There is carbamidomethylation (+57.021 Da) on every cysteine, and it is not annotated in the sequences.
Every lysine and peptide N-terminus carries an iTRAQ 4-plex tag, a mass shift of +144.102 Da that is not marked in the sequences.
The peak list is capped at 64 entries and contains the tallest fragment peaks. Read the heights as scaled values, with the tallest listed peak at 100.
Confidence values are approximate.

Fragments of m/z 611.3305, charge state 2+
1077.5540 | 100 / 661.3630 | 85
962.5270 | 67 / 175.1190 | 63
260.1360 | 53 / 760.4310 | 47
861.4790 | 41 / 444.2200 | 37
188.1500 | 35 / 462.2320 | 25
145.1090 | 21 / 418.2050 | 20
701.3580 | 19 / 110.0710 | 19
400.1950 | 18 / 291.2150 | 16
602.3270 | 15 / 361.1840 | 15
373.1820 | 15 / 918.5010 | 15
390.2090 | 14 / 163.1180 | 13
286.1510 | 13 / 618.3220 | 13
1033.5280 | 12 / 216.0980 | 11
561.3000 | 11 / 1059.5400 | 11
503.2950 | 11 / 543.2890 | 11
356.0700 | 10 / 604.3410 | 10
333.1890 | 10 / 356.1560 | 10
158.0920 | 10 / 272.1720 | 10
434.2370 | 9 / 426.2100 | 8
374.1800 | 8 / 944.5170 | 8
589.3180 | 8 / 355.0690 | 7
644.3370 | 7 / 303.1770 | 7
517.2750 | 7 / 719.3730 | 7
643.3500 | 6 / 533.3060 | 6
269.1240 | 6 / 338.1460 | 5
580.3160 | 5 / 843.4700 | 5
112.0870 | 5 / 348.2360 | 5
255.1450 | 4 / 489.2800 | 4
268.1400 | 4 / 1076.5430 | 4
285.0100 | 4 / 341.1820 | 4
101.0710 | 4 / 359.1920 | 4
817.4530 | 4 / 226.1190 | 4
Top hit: DTTVGTLSQR
ID confidence: confident, 99%
Modifications: only the fixed ones
Molecular formula: C47[13C]3H88N15[15N]O19
Calculated mass: 1220.6483 Da
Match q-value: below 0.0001
Source protein: 26S proteasome non-ATPase regulatory subunit 7 (Psmd7, P26516)
Organism: Mus musculus
Labelled peaks: y1 = 175.1190, y2 = 303.1770, y3 = 390.2090, y4 = 503.2950, y5 = 604.3410, y6 = 661.3630, y7 = 760.4310, y8 = 861.4790, y9 = 962.5270, b1 = 260.1360, b2 = 361.1840, b3 = 462.2320, b4 = 561.3000, b5 = 618.3220, b6 = 719.3730, y1-NH3 = 158.0920, y2-NH3 = 286.1510, y3-NH3 = 373.1820, y6-H2O = 643.3500, y6-NH3 = 644.3370, y8-H2O = 843.4700, y9-H2O = 944.5170, b3-H2O = 444.2200, b4-H2O = 543.2890, b6-H2O = 701.3580, a2 = 333.1890, a3 = 434.2370, a4 = 533.3060, p-H2O 2+ = 602.3270, int. SQ = 216.0980, int. TTVG = 359.1920, imm. Q = 101.0710, imm. R-NH3 = 112.0870, tag ion = 145.1090

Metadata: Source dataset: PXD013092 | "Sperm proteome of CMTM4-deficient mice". Sampled organism(s): Mus musculus. Sample conditions: material: sperm; itraq mix: Cmtm4 knockout and wild type. Peptides were produced with trypsin as the protease. The spectra were recorded on Q Exactive.